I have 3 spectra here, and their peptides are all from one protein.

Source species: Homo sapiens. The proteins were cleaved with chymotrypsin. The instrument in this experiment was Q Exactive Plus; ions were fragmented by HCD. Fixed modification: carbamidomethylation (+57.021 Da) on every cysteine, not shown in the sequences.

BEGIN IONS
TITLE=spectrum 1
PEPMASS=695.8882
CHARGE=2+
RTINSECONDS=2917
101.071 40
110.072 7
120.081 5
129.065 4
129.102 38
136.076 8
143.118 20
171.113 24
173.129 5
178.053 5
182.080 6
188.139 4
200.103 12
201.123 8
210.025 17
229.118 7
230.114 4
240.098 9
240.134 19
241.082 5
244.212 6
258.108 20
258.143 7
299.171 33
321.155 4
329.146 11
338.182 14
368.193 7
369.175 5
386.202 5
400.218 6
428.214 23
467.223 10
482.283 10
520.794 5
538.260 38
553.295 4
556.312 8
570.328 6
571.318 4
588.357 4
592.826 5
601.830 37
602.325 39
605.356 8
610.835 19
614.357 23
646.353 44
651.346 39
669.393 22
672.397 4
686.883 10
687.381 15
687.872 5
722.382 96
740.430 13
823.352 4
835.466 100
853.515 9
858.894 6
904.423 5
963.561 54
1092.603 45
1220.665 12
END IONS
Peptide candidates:
* VAQEKLAIAERY, 0.99
What each peak is: 101.071: immonium Q; 136.076: immonium Y; 143.118: a2; 171.113: b2; 182.080: y1; 200.103: AQ internal; 230.114: QE-CO internal; 240.098: QE-H2O internal; 240.134: EK-H2O internal; 258.108: QE internal; 258.143: EK internal; 299.171: b3; 321.155: y2-NH3; 329.146: AQE internal; 338.182: y2; 368.193: QEK-H2O internal; 386.202: QEK internal; 400.218: a4; 428.214: b4; 467.223: y3; 482.283: y8++; 538.260: y4; 556.312: b5; 601.830: y10-H2O++; 602.325: y10-NH3++; 605.356: b11++; 610.835: y10++; 646.353: y11++; 651.346: y5; 669.393: b6; 686.883: p-H2O++; 687.381: p-NH3++; 722.382: y6; 740.430: b7; 835.466: y7; 853.515: b8; 963.561: y8; 1092.603: y9; 1220.665: y10

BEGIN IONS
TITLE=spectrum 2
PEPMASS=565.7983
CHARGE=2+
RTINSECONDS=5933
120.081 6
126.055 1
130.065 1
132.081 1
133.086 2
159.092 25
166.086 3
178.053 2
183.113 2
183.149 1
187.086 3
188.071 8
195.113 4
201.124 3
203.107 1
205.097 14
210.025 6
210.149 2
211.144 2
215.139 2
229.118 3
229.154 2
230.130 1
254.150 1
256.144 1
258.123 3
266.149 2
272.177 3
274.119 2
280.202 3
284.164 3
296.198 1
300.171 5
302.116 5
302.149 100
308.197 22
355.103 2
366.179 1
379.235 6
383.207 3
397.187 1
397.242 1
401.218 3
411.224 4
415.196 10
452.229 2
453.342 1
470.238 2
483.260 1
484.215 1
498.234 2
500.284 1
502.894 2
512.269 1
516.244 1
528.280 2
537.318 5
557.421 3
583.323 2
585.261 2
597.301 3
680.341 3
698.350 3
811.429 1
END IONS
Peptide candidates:
* LDWLTSIPW, 0.99
What each peak is: 159.092: immonium W; 183.149: IP-CO internal; 187.086: y1-H2O; 201.124: a2; 205.097: y1; 211.144: IP internal; 215.139: LT internal; 229.118: b2; 272.177: WL-CO internal; 274.119: DW-CO internal; 300.171: WL internal; 302.116: DW internal; 302.149: y2; 383.207: WLT-H2O internal; 397.187: b3-H2O; 401.218: WLT internal; 415.196: b3; 500.284: a4; 516.244: DWLT internal; 528.280: b4; 698.350: b6-H2O; 811.429: b7-H2O

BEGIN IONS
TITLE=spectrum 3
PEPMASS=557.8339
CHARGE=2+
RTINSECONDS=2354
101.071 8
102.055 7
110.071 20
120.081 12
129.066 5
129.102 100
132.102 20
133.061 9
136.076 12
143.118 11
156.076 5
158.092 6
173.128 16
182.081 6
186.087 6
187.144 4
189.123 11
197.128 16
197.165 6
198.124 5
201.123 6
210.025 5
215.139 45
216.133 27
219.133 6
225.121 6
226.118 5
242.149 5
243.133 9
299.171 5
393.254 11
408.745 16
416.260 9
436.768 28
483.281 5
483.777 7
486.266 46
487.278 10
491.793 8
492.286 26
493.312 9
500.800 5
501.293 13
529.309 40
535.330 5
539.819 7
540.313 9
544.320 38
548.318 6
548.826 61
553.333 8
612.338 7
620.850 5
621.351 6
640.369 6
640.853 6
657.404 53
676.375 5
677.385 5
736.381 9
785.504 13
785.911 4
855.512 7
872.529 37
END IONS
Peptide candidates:
* ELSKLQQRL, 0.99
What each peak is: 101.071: immonium Q; 102.055: a1; 132.102: y1; 173.128: LS-CO internal; 198.124: SK-H2O internal; 201.123: LS internal; 215.139: a2; 216.133: SK internal; 225.121: b2-H2O; 242.149: LQ internal; 243.133: b2; 393.254: y6++; 416.260: y3; 436.768: y7++; 483.281: b8-H2O++; 483.777: b8-NH3++; 492.286: b8++; 493.312: y8++; 544.320: y4; 548.826: p-H2O++; 553.333: b5-H2O; 640.369: y5-NH3; 657.404: y5; 785.504: y6; 855.512: y7-NH3; 872.529: y7

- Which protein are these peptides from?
  Lon protease homolog, mitochondrial (LONP1, P36776).

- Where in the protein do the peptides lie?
  ELSKLQQRL (371-379), LDWLTSIPW (462-470), VAQEKLAIAERY (662-673).

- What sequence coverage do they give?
  Covered: 30 of 959 residues = 3%.